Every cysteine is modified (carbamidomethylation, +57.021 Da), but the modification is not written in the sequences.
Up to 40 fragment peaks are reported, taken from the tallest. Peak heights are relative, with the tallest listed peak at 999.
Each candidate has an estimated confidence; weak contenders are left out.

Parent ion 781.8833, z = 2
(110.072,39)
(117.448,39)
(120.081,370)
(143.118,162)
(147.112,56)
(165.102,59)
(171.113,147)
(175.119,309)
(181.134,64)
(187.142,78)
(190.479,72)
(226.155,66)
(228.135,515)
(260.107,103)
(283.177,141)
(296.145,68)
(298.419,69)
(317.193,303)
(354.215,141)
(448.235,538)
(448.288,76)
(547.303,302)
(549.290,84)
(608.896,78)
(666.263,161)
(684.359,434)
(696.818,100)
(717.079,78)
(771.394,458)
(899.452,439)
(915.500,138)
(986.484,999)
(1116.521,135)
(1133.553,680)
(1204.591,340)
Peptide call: GLGMAFSQSHVMAAR
Assignment confidence: confident, 99%
Error: +1.7 ppm
Share of listed intensity explained: 80%
Protein's organism: Homo sapiens
Measured neutral mass: 1561.752 Da
Fragment ions: 175.119 -> y1, 317.193 -> y3, 448.235 -> y4, 547.303 -> y5, 684.359 -> y6, 771.394 -> y7, 899.452 -> y8, 986.484 -> y9, 1133.553 -> y10, 1204.591 -> y11, 171.113 -> b2, 228.135 -> b3, 1116.521 -> y10-17, 143.118 -> a2, 260.107 -> internal GMA, 110.072 -> immonium H, 120.081 -> immonium F

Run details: Origin (species): Homo sapiens. These are HCD spectra.